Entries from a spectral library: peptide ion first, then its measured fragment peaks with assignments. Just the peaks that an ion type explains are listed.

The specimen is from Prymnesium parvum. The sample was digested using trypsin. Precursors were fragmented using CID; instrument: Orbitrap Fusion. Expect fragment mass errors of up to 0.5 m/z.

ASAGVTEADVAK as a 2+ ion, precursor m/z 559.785
212.14 25% [b(3)-H2O]
218.13 16% [y(2)]
287.11 27% [b(4)]
358.20 21% [a(5)]
368.25 44% [b(5)-H2O]
386.24 93% [b(5)]
432.28 16% [y(4)]
469.16 13% [b(6)-H2O]
487.30 12% [b(6)]
503.54 17% [y(5)]
616.37 14% [b(7)]
632.38 22% [y(6)]
733.40 100% [y(7)]
889.58 13% [y(9)]
Estimated confidence: 99%

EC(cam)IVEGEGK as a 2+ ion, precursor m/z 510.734
204.14 22% [y(2)]
272.04 18% [b(2)-H2O]
290.10 9% [b(2)]
333.21 6% [y(3)]
357.16 16% [y(7)-H2O²⁺]
385.17 58% [b(3)-H2O]
386.21 12% [b(3)-H2O M+1]
390.22 100% [y(4)]
403.19 6% [b(3)]
484.31 96% [b(4)-H2O]
485.25 25% [b(4)-H2O M+1]
501.61 62% [precursor-H2O²⁺]
519.28 98% [y(5)]
520.24 25% [y(5) M+1]
613.24 50% [b(5)-H2O]
614.28 10% [b(5)-H2O M+1]
618.32 55% [y(6)]
619.34 20% [y(6) M+1]
670.27 3% [b(6)-H2O]
731.37 27% [y(7)]
732.47 11% [y(7) M+1]
799.30 10% [b(7)-H2O]
Estimated confidence: 99%

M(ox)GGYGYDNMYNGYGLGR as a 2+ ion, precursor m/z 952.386
345.29 11% [y(3)]
397.22 13% [a(4)]
402.24 54% [y(4)]
403.29 19% [y(4) M+1]
565.22 18% [y(5)]
566.38 8% [y(5) M+1]
622.31 54% [y(6)]
645.21 10% [b(6)]
736.44 86% [y(7)]
760.23 32% [b(7)]
761.29 8% [b(7) M+1]
850.36 13% [y(15)²⁺]
874.34 9% [b(8)]
899.44 100% [y(8)]
900.44 29% [y(8) M+1]
943.87 47% [precursor-H2O²⁺]
988.25 19% [b(9)-NH3]
989.11 9% [b(9)-NH3 M+1]
1005.46 18% [b(9)]
1030.55 36% [y(9)]
1031.57 11% [y(9) M+1]
1144.60 44% [y(10)]
1145.51 22% [y(10) M+1]
1168.38 22% [b(10)]
1259.57 69% [y(11)]
1260.59 26% [y(11) M+1]
1282.54 17% [b(11)]
1422.62 22% [y(12)]
1479.58 71% [y(13)]
1480.59 34% [y(13) M+1]
1485.56 16% [b(13)-NH3]
1502.48 16% [b(13)]
1672.70 9% [b(15)]
Estimated confidence: 99%

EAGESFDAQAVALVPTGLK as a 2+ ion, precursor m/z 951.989
369.25 4% [b(4)-H2O]
497.35 5% [y(5)-H2O]
515.31 100% [y(5)]
516.37 5% [y(5) M+1]
614.39 34% [y(6)]
727.54 15% [y(7)]
736.22 6% [b(7)]
789.27 6% [b(8)-H2O]
798.59 34% [y(8)]
799.47 11% [y(8) M+1]
897.58 25% [y(9)]
917.22 4% [b(9)-H2O]
968.67 21% [y(10)]
988.49 10% [b(10)-H2O]
1006.48 11% [b(10)]
1087.60 8% [b(11)-H2O]
1105.39 14% [b(11)]
1158.60 6% [b(12)-H2O]
1159.64 4% [b(12)-H2O M+1]
1167.61 7% [y(12)]
1176.35 9% [b(12)]
1271.45 5% [b(13)-H2O]
1282.68 10% [y(13)]
1289.43 6% [b(13)]
1360.66 5% [a(14)]
1370.64 11% [b(14)-H2O]
1388.68 33% [b(14)]
1429.92 4% [y(14)]
1516.81 5% [y(15)]
Estimated confidence: 99%

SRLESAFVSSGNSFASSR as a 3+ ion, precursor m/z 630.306
329.15 24% [a(3)]
349.15 31% [y(3)]
396.21 31% [b(7)²⁺]
420.01 37% [y(4)]
445.75 33% [b(8)²⁺]
489.26 34% [b(9)²⁺]
500.22 32% [y(10)²⁺]
523.84 30% [b(10)-H2O²⁺]
549.28 21% [y(5)-H2O]
549.78 28% [y(11)²⁺]
552.32 18% [b(11)-H2O²⁺]
567.33 56% [y(5)]
568.32 24% [y(5) M+1]
618.75 100% [b(12)²⁺]
624.50 71% [precursor-H2O³⁺]
644.35 55% [b(6)]
654.24 34% [y(6)]
661.84 32% [b(13)²⁺]
726.43 31% [b(14)-H2O²⁺]
768.42 26% [y(7)]
770.90 43% [b(15)²⁺]
791.27 42% [b(7)]
792.43 20% [b(7) M+1]
823.56 31% [y(16)²⁺]
825.33 58% [y(8)]
890.55 31% [b(8)]
912.32 28% [y(9)]
999.47 24% [y(10)]
Estimated confidence: 99%